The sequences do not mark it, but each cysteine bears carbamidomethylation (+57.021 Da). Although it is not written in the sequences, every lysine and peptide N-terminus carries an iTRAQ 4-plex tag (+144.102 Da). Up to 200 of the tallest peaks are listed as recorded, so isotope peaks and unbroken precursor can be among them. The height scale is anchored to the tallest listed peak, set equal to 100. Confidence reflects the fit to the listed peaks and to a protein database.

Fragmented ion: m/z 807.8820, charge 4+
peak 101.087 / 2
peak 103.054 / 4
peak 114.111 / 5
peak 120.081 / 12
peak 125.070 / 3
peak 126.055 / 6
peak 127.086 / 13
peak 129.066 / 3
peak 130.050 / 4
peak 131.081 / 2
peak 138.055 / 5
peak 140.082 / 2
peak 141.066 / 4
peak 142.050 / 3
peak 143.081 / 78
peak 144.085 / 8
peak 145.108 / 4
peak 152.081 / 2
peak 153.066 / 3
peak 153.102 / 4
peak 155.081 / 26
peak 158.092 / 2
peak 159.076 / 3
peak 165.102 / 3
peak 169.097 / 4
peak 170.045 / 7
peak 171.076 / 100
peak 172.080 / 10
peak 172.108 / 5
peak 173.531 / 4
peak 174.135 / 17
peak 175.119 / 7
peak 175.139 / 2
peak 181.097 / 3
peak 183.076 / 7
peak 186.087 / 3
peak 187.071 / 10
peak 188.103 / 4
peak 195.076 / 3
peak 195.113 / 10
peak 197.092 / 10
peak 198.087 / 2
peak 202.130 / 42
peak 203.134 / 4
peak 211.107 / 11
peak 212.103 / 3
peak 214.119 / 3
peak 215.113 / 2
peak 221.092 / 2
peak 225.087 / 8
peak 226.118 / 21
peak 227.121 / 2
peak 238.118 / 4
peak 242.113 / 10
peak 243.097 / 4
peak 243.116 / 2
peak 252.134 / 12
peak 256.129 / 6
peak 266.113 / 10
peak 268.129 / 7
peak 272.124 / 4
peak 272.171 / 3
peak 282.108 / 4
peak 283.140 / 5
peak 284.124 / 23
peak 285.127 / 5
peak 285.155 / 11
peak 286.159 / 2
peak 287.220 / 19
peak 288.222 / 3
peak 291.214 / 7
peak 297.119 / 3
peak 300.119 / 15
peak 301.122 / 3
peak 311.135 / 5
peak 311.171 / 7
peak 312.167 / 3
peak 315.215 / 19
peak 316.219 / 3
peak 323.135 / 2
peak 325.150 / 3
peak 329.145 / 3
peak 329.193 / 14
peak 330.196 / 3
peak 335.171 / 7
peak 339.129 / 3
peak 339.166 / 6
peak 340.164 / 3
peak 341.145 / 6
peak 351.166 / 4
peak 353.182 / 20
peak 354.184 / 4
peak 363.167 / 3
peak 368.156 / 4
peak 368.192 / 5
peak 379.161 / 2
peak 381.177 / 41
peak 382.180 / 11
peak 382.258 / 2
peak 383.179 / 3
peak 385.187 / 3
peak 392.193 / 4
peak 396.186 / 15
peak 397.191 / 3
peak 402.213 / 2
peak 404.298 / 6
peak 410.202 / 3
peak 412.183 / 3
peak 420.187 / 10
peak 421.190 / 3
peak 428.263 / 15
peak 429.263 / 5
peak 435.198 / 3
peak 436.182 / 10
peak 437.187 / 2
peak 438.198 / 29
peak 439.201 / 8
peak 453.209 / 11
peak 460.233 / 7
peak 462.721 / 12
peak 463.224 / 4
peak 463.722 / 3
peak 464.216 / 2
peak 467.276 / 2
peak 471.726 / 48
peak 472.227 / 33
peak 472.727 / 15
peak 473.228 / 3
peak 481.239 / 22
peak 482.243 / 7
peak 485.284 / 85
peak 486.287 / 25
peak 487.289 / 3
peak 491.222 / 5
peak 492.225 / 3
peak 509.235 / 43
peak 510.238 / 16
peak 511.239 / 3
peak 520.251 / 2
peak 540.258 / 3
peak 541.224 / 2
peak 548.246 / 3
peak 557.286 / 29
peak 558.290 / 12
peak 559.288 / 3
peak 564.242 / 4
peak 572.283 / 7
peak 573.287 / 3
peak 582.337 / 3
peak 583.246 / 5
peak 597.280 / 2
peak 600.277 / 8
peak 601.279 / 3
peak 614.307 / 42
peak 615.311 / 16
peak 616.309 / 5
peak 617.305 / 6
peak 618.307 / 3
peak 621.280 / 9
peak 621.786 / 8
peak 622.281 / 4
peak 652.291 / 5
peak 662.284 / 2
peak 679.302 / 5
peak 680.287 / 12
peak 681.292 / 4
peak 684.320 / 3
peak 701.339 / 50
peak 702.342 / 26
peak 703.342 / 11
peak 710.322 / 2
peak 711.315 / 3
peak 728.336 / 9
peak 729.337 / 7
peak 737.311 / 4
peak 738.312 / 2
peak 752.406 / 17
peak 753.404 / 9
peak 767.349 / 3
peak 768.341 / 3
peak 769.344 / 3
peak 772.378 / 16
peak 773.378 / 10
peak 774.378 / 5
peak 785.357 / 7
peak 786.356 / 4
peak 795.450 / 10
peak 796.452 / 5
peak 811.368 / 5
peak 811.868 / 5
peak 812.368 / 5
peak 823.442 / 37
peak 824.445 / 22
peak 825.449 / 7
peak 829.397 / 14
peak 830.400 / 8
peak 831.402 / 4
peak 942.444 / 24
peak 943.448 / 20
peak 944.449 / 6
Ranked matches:
  GLP(ox)GPP(ox)GAP(ox)GPQGFQGPPGEP(ox)GEP(ox)GASGPMGPR	weak, 50%
  GLP(ox)GPP(ox)GAPGPQGFQGPP(ox)GEP(ox)GEP(ox)GASGPMGPR	very weak, 10%
  GLP(ox)GPP(ox)GAP(ox)GPQGFQGPP(ox)GEPGEP(ox)GASGPMGPR	very weak, 5%
Measured neutral mass: 3227.499 Da
Labelled peaks for the leading candidate:
internal P(ox)G 171.08
b4+ 485.28
internal P(ox)G-CO 143.08
y7+ 701.34
y10++ 471.73
internal P(ox)GPP(ox)GA 509.24
b1+ 202.13
y6+ 614.31
internal P(ox)GPP(ox) 381.18
b8+ 823.44
y10++ isotope 472.23
internal P(ox)GPP(ox)G 438.20
y5+ 557.29
internal GP 155.08
y7+ isotope 702.34
b4+ isotope 486.29
y10+ 942.44
internal PGE 284.12
b8+ isotope 824.45
internal PQ 226.12
y10+ isotope 943.45
a2+ 287.22
b2+ 315.22
b7+ 752.41
a1+ 174.14
y6+ isotope 615.31
y8+ 772.38
internal P(ox)GPP(ox)GA isotope 510.24
b3+ 428.26
y10++ 2nd isotope 472.73
internal P(ox)GPQ 396.19
internal GEP(ox) 300.12
y9+ 829.40
y3+ 329.19
internal GP-CO 127.09
internal GPP 252.13
y5+ isotope 558.29
immonium F 120.08
y10-H2O++ 462.72
y7+ 2nd isotope 703.34
internal P(ox)GPP(ox) isotope 382.18
internal PP(ox) 211.11
internal P(ox)GPQG 453.21
internal GE 187.07
a8+ 795.45
internal P(ox)GA 242.11
internal P(ox)G isotope 172.08
y8+ isotope 773.38
internal PGE-H2O 266.11
internal PP 195.11
y13++ 621.28
b7+ isotope 753.40
internal P(ox)G-CO isotope 144.09
y9+ isotope 830.40
internal P(ox)GPP(ox)G isotope 439.20
y13++ isotope 621.79
internal EP(ox)-H2O 225.09
internal P(ox)GPQGF 600.28
internal P(ox)GP 268.13
y4+ 460.23
b8+ 2nd isotope 825.45
y1+ 175.12
y10+ 2nd isotope 944.45
internal PP(ox)GA 339.17
y9-NH3+ 812.37
a8+ isotope 796.45
y17++ 811.37
reporter ion 114.11
internal GPQ 283.14
b3+ isotope 429.26
y8+ 2nd isotope 774.38
y6+ 2nd isotope 616.31
internal PGE isotope 285.13
y17++ isotope 811.87
internal AS-H2O 141.07
tag ion 145.11
y9+ 2nd isotope 831.40
b1+ isotope 203.13
y10-H2O++ isotope 463.22
internal GEP(ox)-H2O 282.11
internal EP(ox) 243.10
internal AS 159.08
a2+ isotope 288.22
y10++ 3rd isotope 473.23
y10-H2O++ 2nd isotope 463.72
y2+ 272.17
b4+ 2nd isotope 487.29
b5+ 582.34
internal P(ox)GAP(ox)G 412.18
internal P(ox)GPQGF isotope 601.28
y3+ isotope 330.20
internal QG 186.09
internal GPP(ox)G 325.15
internal GEP(ox) isotope 301.12
y5-NH3+ 540.26
internal P(ox)GPQ isotope 397.19
y3-NH3+ 312.17
internal P(ox)GPP(ox)GA 2nd isotope 511.24
internal P(ox)GPP(ox) 2nd isotope 383.18
b2+ isotope 316.22
y3++ 165.10
internal P(ox)GAS 329.15
internal GA 129.07
y6-NH3+ 597.28
internal PQ isotope 227.12
b4-H2O+ 467.28
internal P(ox)GEP(ox)GA 541.22
internal P(ox)GA isotope 243.12
a1+ isotope 175.14
y1-NH3+ 158.09
internal AS-CO 131.08

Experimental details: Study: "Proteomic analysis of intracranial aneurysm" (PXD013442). Sampled organism(s): Homo sapiens. Recorded for this sample: material: brain vessel tissue; groups in itraq mix: control and three intracranial aneurysm subgroups (pooled). The peptides come from proteins digested with trypsin. Instrument: LTQ Orbitrap; fragmentation: HCD.